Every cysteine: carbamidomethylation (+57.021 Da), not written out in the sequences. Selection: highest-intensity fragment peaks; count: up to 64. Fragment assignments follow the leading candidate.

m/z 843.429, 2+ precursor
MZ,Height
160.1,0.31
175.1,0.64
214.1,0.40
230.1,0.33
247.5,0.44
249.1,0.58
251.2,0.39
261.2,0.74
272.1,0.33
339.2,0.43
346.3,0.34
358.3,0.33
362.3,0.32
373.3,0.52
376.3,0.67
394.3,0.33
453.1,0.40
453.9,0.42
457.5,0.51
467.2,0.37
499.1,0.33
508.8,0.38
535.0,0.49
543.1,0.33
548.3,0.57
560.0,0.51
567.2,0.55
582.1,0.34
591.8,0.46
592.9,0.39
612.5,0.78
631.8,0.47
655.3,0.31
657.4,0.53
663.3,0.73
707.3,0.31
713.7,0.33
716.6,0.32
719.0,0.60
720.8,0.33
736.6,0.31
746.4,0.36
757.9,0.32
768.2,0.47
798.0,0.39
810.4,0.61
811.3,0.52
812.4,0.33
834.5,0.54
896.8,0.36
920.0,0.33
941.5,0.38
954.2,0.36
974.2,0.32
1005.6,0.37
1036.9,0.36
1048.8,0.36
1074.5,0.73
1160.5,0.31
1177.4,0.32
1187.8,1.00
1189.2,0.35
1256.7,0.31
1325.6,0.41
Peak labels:
261.2,y(2) +NK
376.3,y(3) +D
1074.5,y(9)
1187.8,y(10) +L
249.1,b(2) +TM(+15.99)
362.3,b(3) +L
499.1,b(4) +H
612.5,b(5) +L
941.5,b(8) +TDI
834.5,precursor-H2O(2+)
Suggested sequence: TM(+15.99)LHLTDIQLQDNK - firm
Modifications: oxidation on M2 | Elemental formula: C71H120N20O25S | Theoretical neutral mass: 1684.8454 Da | Intensity explained: 22% | Bond coverage: 7 of 13 | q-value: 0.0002 | Protein match: Phosphatidylinositol-3-phosphatase SAC1 (SACM1L, Q9NTJ5) | Protein positions: 103-116 | Organism: Homo sapiens | Precursor neutral mass: 1684.843 Da | Order not fixed by the main ion series: T1-M2, T6-I8, Q9-Q11, N13-K14

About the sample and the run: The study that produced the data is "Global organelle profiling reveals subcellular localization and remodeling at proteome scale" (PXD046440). The study covers Homo sapiens and Human coronavirus OC43. Sample details: strain: HEK293; material: cells. Digestion was done with trypsin. Which instrument and fragmentation? Orbitrap Fusion Lumos and HCD. Low-resolution MS/MS; allow 0.5 m/z on fragment masses.